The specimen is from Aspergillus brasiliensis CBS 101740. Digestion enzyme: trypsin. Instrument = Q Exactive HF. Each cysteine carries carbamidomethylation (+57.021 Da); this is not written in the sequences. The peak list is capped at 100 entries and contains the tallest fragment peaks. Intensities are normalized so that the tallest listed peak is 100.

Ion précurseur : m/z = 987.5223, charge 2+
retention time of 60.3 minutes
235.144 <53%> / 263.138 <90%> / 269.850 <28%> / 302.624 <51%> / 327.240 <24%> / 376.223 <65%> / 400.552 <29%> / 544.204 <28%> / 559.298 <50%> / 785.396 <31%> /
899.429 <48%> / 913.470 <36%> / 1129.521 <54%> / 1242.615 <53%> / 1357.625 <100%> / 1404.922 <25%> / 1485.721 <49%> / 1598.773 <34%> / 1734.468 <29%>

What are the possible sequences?
YVILKDLTENPEPTWR
Reliability: 99%
Competing matches: -

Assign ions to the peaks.
y4 559.30 | y6 785.40 | y7 899.43 | y9 1129.52 | y10 1242.62 | y11 1357.63 | y12 1485.72 | b2 263.14 | b3 376.22 | a2 235.14